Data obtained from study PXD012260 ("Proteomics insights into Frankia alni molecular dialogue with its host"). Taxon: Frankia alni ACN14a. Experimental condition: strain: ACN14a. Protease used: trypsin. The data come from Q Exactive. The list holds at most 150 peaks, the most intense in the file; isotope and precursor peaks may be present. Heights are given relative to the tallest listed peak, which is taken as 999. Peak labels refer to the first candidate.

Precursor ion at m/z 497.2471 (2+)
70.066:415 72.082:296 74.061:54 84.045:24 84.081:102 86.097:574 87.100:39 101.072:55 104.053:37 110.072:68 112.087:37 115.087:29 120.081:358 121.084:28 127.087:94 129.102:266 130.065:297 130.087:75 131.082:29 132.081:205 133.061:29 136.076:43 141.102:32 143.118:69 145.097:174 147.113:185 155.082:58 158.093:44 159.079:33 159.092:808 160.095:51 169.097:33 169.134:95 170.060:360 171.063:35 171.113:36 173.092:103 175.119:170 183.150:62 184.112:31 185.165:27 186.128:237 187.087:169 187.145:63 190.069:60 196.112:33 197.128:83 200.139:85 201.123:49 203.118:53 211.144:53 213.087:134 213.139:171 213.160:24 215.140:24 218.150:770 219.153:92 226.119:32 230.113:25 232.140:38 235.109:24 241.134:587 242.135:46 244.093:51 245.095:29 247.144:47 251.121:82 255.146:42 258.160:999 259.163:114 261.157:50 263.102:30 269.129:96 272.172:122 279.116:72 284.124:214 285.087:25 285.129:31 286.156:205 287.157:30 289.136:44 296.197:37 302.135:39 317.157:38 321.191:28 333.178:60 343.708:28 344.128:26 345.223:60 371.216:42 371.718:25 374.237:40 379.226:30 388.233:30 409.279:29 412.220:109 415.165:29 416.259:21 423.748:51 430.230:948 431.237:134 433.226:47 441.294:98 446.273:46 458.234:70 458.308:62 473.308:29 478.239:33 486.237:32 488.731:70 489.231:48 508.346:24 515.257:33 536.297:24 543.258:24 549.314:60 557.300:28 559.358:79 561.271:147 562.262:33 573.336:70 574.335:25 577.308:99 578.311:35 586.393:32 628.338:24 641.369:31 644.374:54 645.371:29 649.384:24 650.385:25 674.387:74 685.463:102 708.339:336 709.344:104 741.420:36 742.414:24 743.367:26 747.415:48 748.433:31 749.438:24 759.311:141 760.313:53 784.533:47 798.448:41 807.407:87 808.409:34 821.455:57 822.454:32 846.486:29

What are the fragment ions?
y1 +K = 147.113 | y2 +A = 218.150 | y3 +D = 333.178 | y4 +P = 430.230 | y5 +M = 561.271 | y6 +F = 708.339 | y7 +V = 807.407 | b2 +WV = 286.156 | b3 +F = 433.226 | y1-H2O = 129.102 | y1-NH3 = 130.087 | y2-H2O = 200.139 | y2-NH3 = 201.123 | y4-H2O = 412.220 | y5-H2O = 543.258 | a2 = 258.160 | parent-NH3(2+) = 488.731 | PD internal = 213.087 | VF internal = 247.144 | FM-CO internal = 251.121 | FM internal = 279.116 | PDA internal = 284.124 | MPD internal = 344.128 | MPDA internal = 415.165 | immonium P = 70.066 | immonium V = 72.082 | immonium K-NH3 = 84.081 | immonium M = 104.053 | immonium F = 120.081 | immonium W = 159.092 | immonium F iso1 = 121.084 | immonium W iso1 = 160.095 | y2 iso1 = 219.153 | a2 iso1 = 259.163 | PDA internal iso1 = 285.129 | b2 iso1 = 287.157 | y4 iso1 = 431.237 | parent-NH3(2+) iso1 = 489.231 | y6 iso1 = 709.344 | y7 iso1 = 808.409

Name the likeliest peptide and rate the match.
WVFMPDAK
Estimated probability: 99%
Likely also present: LPVVLVINK (2+, m/z 497.84): b2 = 211.144 | y2 = 261.157 | y3 = 374.237 | b4 = 409.279 | y4 = 473.308 | y5 = 586.393 | y6 = 685.463 | y7 = 784.533